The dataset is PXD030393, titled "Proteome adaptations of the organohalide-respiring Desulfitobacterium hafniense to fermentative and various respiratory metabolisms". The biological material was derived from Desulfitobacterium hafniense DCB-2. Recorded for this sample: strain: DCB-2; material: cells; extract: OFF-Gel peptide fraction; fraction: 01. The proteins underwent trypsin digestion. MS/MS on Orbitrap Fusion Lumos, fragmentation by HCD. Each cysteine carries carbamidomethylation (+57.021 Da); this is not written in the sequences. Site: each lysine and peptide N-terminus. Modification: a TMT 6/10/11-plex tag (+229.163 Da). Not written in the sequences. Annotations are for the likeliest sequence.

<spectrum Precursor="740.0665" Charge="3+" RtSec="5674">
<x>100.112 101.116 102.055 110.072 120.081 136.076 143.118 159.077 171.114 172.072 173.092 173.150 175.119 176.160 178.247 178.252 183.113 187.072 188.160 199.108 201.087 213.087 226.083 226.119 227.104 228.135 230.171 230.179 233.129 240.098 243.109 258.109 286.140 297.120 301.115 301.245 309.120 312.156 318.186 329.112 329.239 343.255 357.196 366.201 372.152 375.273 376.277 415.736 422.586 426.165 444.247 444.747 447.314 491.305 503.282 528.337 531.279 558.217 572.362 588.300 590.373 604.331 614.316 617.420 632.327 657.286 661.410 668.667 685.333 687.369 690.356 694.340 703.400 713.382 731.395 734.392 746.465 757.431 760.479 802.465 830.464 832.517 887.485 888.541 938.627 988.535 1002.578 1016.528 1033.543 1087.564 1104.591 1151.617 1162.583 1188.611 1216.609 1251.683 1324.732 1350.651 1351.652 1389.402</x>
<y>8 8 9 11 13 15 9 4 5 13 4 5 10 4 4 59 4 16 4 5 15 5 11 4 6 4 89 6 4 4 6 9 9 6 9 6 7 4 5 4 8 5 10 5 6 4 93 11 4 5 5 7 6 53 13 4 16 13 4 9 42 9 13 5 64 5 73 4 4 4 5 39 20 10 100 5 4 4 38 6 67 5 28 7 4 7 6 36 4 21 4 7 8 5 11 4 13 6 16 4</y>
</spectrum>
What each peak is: no ion series assigned
Possible peptides: none found